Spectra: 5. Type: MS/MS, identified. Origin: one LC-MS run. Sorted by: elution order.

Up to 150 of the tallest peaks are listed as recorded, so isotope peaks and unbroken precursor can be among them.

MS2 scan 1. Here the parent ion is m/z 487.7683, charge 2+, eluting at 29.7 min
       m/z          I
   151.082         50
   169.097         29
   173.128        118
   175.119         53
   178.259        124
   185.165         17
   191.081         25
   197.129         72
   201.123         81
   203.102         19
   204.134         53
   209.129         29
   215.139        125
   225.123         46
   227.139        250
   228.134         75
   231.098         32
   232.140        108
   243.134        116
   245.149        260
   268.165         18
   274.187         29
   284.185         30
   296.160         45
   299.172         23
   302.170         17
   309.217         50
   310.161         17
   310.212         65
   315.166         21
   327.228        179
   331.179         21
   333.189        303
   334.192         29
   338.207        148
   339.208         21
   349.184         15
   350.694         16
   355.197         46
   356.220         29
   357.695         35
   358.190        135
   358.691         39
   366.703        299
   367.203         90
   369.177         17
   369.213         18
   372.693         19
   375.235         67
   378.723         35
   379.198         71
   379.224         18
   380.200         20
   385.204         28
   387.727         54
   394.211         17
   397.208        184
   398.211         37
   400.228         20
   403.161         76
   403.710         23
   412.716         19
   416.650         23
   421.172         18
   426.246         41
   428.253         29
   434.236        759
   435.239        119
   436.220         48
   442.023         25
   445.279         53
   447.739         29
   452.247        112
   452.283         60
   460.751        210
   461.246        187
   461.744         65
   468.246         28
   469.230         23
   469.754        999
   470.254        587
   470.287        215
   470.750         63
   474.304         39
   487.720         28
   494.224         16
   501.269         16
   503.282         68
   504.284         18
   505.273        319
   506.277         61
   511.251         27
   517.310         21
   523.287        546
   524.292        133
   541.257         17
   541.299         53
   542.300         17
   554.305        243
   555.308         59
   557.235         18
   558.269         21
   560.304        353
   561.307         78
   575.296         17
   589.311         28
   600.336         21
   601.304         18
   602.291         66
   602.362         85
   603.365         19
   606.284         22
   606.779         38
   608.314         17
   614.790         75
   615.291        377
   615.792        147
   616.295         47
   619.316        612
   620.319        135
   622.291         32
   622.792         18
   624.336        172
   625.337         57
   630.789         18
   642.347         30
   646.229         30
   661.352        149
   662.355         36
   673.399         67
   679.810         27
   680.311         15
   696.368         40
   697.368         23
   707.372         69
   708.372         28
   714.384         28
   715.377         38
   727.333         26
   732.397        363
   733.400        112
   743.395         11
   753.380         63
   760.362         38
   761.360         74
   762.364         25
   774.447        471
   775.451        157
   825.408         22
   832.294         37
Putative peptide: EIINATTGR
Probability: 99%
Alternatives: nothing close
Calculated monoisotopic mass: 973.5193 Da
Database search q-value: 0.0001
Assigned peaks: 175.119 y1 +R, 232.140 y2 +G, 333.189 y3 +T, 434.236 y4 +T, 505.273 y5 +A, 619.316 y6 +N, 310.161 y6(2+), 732.397 y7 +I, 366.703 y7(2+), 243.134 b2 +EI, 356.220 b3 +I, 541.299 b5 +NA, 642.347 b6 +T, 743.395 b7 +T, 601.304 y6-H2O, 602.291 y6-NH3, 714.384 y7-H2O, 715.377 y7-NH3, 357.695 y7-H2O(2+), 358.190 y7-NH3(2+), 225.123 b2-H2O, 338.207 b3-H2O, 452.247 b4-H2O, 523.287 b5-H2O, 624.336 b6-H2O, 215.139 a2, 299.172 internal INA, 334.192 y3+i, 339.208 b3-H2O+i, 358.691 y7-NH3(2+)+i, 367.203 y7(2+)+i, 435.239 y4+i, 506.277 y5+i, 524.292 b5-H2O+i, 542.300 b5+i, 620.319 y6+i, 625.337 b6-H2O+i, 733.400 y7+i

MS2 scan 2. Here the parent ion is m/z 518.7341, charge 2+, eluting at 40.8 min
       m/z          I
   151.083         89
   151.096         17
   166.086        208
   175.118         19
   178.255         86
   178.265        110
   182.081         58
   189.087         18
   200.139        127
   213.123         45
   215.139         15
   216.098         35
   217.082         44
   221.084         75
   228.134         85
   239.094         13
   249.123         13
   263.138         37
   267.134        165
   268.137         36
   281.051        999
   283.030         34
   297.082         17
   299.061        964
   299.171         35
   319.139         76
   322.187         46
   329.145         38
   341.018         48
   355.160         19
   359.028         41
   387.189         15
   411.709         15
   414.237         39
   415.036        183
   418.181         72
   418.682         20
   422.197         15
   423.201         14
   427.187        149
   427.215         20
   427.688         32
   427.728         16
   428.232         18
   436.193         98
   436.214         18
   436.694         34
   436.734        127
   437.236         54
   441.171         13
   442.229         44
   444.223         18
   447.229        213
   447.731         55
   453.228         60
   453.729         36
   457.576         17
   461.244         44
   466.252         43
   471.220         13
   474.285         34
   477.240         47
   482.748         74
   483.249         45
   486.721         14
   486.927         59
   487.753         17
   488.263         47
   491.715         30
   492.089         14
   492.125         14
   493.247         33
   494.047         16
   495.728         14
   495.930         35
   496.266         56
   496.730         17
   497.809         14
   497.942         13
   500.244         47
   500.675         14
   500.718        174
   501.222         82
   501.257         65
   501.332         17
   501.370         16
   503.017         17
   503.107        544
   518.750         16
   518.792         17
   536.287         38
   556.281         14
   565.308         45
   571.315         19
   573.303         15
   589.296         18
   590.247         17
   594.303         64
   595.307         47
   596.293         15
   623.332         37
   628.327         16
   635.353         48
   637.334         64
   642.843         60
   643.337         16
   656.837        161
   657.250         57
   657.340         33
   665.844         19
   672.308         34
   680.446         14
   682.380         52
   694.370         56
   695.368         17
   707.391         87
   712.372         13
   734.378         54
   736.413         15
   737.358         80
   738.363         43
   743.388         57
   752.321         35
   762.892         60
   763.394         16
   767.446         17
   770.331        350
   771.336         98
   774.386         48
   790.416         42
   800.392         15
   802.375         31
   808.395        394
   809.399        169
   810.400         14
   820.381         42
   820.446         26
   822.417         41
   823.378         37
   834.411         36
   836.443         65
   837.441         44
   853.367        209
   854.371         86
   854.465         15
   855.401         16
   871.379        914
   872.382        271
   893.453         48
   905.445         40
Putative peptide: SESHTDLTF
Probability: 99%
Alternatives: nothing close
Calculated monoisotopic mass: 1035.4509 Da
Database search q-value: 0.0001
Assigned peaks: 166.086 y1 +F, 267.134 y2 +T, 596.293 y5 +TDL, 820.381 y7 +SH, 217.082 b2 +SE, 441.171 b4 +SH, 657.250 b6 +TD, 770.331 b7 +L, 871.379 b8 +T, 436.193 b8(2+), 249.123 y2-H2O, 802.375 y7-H2O, 752.321 b7-H2O, 853.367 b8-H2O, 427.187 b8-H2O(2+), 189.087 a2, 268.137 y2+i, 427.688 b8-H2O(2+)+i, 436.694 b8(2+)+i, 771.336 b7+i, 854.371 b8-H2O+i, 872.382 b8+i

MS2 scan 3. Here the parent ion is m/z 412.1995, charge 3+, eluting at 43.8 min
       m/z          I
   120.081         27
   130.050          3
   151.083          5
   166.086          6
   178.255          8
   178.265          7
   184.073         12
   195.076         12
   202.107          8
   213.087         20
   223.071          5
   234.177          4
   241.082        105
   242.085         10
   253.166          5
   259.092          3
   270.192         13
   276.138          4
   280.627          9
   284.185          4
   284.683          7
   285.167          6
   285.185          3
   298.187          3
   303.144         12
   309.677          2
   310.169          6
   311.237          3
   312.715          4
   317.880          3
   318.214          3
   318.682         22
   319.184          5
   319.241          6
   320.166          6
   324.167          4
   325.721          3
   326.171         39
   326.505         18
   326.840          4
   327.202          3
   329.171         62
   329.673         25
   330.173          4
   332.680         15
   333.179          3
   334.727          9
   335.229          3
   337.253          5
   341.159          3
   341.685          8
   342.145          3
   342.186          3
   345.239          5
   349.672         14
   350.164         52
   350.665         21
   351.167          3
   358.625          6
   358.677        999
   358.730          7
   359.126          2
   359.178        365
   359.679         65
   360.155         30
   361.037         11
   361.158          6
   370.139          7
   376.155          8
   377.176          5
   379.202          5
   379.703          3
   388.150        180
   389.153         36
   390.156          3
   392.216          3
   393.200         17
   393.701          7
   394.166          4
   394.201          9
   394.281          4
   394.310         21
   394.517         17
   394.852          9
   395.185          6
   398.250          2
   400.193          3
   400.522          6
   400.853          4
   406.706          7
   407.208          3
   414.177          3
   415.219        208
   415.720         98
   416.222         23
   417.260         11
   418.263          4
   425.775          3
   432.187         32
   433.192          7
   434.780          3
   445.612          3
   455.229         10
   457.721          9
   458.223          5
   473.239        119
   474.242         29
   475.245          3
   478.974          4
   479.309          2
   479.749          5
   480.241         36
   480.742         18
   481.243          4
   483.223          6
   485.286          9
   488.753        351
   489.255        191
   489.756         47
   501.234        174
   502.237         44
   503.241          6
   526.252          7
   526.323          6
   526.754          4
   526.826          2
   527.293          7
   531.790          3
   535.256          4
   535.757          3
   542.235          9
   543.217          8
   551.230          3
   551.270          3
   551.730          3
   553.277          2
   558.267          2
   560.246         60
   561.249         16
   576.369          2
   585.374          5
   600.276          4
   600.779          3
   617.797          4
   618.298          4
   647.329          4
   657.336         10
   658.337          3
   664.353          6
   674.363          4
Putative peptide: EEFLRQEHF
Probability: 99%
Alternatives: nothing close
Calculated monoisotopic mass: 1233.5778 Da
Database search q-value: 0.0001
Assigned peaks: 166.086 y1 +F, 303.144 y2 +H, 432.187 y3 +E, 560.246 y4 +Q, 280.627 y4(2+), 358.677 y5(2+) +R, 415.219 y6(2+) +L, 488.753 y7(2+) +F, 326.171 y7(3+), 553.277 y8(2+) +E, 259.092 b2 +EE, 535.256 b8(2+), 414.177 y3-H2O, 542.235 y4-H2O, 543.217 y4-NH3, 349.672 y5-H2O(2+), 350.164 y5-NH3(2+), 406.706 y6-NH3(2+), 479.749 y7-H2O(2+), 480.241 y7-NH3(2+), 241.082 b2-H2O, 388.150 b3-H2O, 501.234 b4-H2O, 657.336 b5-H2O, 329.171 b5-H2O(2+), 393.200 b6-H2O(2+), 457.721 b7-H2O(2+), 526.252 b8-H2O(2+), 617.797 p(2+), 270.192 internal LR, 285.167 internal RQ, 398.250 internal LRQ, 417.260 internal FLR, 527.293 internal LRQE, 551.270 internal RQEH, 120.081 Imm-F, 242.085 b2-H2O+i, 326.505 y7(3+)+i, 326.840 y7(3+)+2i, 329.673 b5-H2O(2+)+i, 330.173 b5-H2O(2+)+2i, 350.665 y5-NH3(2+)+i, 351.167 y5-NH3(2+)+2i, 359.178 y5(2+)+i, 359.679 y5(2+)+2i, 389.153 b3-H2O+i, 390.156 b3-H2O+2i, 393.701 b6-H2O(2+)+i, 407.208 y6-NH3(2+)+i, 415.720 y6(2+)+i, 416.222 y6(2+)+2i, 418.263 internal FLR+i, 433.192 y3+i, 458.223 b7-H2O(2+)+i, 480.742 y7-NH3(2+)+i, 481.243 y7-NH3(2+)+2i, 489.255 y7(2+)+i, 489.756 y7(2+)+2i, 502.237 b4-H2O+i, 503.241 b4-H2O+2i, 526.754 b8-H2O(2+)+i, 535.757 b8(2+)+i, 561.249 y4+i, 618.298 p(2+)+i, 658.337 b5-H2O+i

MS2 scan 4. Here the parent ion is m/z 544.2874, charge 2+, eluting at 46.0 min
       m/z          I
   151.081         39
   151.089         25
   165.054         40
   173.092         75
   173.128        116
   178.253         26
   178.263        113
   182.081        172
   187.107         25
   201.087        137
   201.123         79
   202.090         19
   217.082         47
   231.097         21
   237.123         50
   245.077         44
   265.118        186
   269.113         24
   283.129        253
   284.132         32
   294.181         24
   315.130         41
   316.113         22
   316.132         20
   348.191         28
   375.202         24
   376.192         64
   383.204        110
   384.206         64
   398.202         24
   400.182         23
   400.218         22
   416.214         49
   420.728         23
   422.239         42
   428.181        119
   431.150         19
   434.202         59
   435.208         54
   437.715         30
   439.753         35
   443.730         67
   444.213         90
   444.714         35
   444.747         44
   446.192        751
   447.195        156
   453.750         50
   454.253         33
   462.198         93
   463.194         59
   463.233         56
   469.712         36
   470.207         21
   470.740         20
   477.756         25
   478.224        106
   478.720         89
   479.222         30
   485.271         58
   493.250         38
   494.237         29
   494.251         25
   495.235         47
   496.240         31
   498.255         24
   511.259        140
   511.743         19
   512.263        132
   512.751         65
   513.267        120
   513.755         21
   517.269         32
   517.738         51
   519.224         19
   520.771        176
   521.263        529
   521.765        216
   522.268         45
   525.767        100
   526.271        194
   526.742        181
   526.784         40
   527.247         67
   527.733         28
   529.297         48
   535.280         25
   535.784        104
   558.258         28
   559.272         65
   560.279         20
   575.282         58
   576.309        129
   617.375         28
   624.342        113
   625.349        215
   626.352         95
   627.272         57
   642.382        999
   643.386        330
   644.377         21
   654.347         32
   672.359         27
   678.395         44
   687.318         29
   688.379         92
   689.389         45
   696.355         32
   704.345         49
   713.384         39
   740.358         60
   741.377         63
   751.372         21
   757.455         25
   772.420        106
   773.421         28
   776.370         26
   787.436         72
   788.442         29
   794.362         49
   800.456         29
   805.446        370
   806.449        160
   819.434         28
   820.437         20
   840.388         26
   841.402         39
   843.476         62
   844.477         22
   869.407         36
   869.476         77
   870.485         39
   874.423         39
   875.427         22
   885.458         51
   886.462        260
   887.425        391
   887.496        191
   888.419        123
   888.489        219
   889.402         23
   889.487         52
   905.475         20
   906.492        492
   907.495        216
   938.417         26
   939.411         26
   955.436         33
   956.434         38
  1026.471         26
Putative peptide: AESKLIYTY
Probability: 99%
Alternatives: nothing close
Calculated monoisotopic mass: 1086.5597 Da
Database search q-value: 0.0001
Assigned peaks: 182.081 y1 +Y, 283.129 y2 +T, 446.192 y3 +Y, 559.272 y4 +I, 672.359 y5 +L, 800.456 y6 +K, 201.087 b2 +AE, 416.214 b4 +SK, 529.297 b5 +L, 642.382 b6 +I, 805.446 b7 +Y, 906.492 b8 +T, 453.750 b8(2+), 265.118 y2-H2O, 428.181 y3-H2O, 654.347 y5-H2O, 869.476 y7-H2O, 398.202 b4-H2O, 625.349 b6-NH3, 787.436 b7-H2O, 888.489 b8-H2O, 444.747 b8-H2O(2+), 173.092 a2, 535.280 p-H2O(2+), 217.082 internal ES, 202.090 b2+i, 284.132 y2+i, 447.195 y3+i, 454.253 b8(2+)+i, 560.279 y4+i, 626.352 b6-NH3+i, 643.386 b6+i, 788.442 b7-H2O+i, 806.449 b7+i, 870.485 y7-H2O+i, 889.487 b8-H2O+i, 907.495 b8+i
Looks chimeric with: TVFLRSDSY, charge 2, m/z 544.27; its peaks: 201.123 b2, 269.113 y2, 348.191 b3, 617.375 b5, 627.272 y5, 740.358 y6, 819.434 b7, 887.425 y7

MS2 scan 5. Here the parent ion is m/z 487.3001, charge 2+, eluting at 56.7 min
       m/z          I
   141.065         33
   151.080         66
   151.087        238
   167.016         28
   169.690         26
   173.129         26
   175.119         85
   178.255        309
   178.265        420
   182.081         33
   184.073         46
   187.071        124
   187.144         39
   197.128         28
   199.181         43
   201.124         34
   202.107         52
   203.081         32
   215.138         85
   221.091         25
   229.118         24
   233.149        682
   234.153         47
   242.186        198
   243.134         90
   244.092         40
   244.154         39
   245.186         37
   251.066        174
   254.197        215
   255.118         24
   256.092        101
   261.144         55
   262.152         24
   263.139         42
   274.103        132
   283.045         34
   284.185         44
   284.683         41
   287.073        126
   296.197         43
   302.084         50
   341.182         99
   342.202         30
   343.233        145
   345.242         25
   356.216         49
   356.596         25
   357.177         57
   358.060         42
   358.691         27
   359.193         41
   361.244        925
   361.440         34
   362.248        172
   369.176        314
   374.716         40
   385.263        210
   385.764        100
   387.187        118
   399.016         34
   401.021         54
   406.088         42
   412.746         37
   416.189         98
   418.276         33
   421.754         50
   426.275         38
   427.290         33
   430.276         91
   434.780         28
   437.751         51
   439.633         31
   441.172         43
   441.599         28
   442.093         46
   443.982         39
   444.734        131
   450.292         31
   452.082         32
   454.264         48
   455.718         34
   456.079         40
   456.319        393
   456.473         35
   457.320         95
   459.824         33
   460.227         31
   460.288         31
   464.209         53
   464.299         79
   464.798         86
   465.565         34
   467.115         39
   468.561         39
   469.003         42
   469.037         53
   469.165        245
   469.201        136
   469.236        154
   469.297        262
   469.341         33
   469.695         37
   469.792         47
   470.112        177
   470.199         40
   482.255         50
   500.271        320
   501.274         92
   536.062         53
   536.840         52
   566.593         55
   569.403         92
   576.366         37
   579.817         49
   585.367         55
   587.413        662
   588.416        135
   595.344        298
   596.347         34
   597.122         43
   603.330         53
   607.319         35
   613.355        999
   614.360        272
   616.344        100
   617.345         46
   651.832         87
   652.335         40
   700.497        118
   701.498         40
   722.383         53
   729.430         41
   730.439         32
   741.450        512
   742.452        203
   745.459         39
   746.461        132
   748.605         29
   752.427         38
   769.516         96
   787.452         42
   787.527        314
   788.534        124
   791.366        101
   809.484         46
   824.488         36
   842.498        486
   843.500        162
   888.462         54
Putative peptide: GESLLIKTL
Probability: 99%
Alternatives: nothing close
Calculated monoisotopic mass: 972.5855 Da
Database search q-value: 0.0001
Assigned peaks: 233.149 y2 +TL, 361.244 y3 +K, 587.413 y5 +LI, 700.497 y6 +L, 787.527 y7 +S, 187.071 b2 +GE, 274.103 b3 +S, 387.187 b4 +L, 500.271 b5 +L, 613.355 b6 +I, 741.450 b7 +K, 842.498 b8 +T, 421.754 b8(2+), 215.138 y2-H2O, 343.233 y3-H2O, 456.319 y4-H2O, 569.403 y5-H2O, 769.516 y7-H2O, 385.263 y7-H2O(2+), 256.092 b3-H2O, 369.176 b4-H2O, 595.344 b6-H2O, 824.488 b8-H2O, 412.746 b8-H2O(2+), 359.193 a4, 173.129 internal SL-CO, 201.124 internal SL, 242.186 internal IK, 427.290 internal SLLI, 234.153 y2+i, 362.248 y3+i, 385.764 y7-H2O(2+)+i, 457.320 y4-H2O+i, 501.274 b5+i, 588.416 y5+i, 596.347 b6-H2O+i, 614.360 b6+i, 701.498 y6+i, 742.452 b7+i, 788.534 y7+i, 843.500 b8+i

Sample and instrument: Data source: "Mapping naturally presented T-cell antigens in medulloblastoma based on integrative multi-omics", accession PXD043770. The material is from Homo sapiens. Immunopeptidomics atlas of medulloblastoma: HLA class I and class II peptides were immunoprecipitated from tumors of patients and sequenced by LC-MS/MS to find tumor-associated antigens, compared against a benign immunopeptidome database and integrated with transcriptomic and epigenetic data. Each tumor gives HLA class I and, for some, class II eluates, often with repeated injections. Recorded for this sample: material: brain tumor tissue; clinical group: medulloblastoma; extract: HLA class I immunoprecipitation (W6/32). Measurement was carried out with no protease digestion. The measurements used Orbitrap Fusion Lumos as the mass spectrometer and CID for fragmentation.